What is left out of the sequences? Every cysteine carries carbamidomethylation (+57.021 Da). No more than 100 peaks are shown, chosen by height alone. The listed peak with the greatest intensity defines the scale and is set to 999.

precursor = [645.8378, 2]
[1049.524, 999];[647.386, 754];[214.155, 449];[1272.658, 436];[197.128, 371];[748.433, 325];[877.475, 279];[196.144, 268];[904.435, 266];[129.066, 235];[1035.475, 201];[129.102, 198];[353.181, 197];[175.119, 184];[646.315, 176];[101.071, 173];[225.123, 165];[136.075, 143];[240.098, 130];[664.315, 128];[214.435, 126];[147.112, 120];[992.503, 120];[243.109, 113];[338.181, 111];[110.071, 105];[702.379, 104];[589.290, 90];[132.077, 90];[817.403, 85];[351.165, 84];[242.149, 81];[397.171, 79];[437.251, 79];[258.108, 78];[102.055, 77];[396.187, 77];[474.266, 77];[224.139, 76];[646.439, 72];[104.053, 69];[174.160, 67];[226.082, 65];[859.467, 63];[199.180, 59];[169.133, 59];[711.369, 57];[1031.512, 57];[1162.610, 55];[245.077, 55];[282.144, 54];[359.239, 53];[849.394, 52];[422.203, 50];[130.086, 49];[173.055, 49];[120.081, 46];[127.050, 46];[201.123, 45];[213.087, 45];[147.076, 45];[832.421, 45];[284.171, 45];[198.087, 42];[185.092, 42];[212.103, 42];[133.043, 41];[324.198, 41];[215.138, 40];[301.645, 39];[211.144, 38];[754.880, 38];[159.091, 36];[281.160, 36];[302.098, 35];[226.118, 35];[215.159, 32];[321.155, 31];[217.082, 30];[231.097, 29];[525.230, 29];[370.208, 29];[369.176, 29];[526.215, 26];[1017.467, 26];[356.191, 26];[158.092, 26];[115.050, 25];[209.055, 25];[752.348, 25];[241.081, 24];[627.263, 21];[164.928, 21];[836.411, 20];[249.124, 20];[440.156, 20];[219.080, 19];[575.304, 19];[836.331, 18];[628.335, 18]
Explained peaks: 175.119 -> y1, 338.181 -> y2, 437.251 -> y3, 324.198 -> y5^2, 748.433 -> y6, 877.475 -> y7, 992.503 -> y8, 1049.524 -> y9, 1162.610 -> y10, 242.149 -> b2, 158.092 -> y1-NH3, 321.155 -> y2-NH3, 859.467 -> y7-H2O, 1031.512 -> y9-H2O, 224.139 -> b2-H2O, 225.123 -> b2-NH3, 281.160 -> b3-H2O, 282.144 -> b3-NH3, 396.187 -> b4-H2O, 397.171 -> b4-NH3, 525.230 -> b5-H2O, 526.215 -> b5-NH3, 627.263 -> b6-NH3, 836.411 -> b8-H2O, 101.071 -> a1, 214.155 -> a2, 173.055 -> internal-GD, 211.144 -> internal-PI, 213.087 -> internal-ET-H2O, 217.082 -> internal-DE-CO, 231.097 -> internal-ET, 245.077 -> internal-DE, 302.098 -> internal-GDE, 102.055 -> immonium E, 136.075 -> immonium Y, 215.159 -> a2 13C
ID: QIGDETPIVYR [99%]
Calculated monoisotopic mass: 1289.6616 Da; Precursor error: -0.4 ppm; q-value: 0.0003; Measured neutral mass: 1289.661 Da

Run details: The sample was sourced from Xenopus laevis. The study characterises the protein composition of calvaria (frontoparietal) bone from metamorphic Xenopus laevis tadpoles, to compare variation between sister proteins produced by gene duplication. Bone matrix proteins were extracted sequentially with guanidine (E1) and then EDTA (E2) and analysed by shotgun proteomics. Experimental condition: material: calvaria bone (frontoparietal); time: stage NF60 (metamorphic tadpole). The proteins underwent trypsin digestion. Data acquired on Q Exactive HF-X. Peaks come from MaxQuant's processed lists, in which most multiply charged fragments are given as 1+.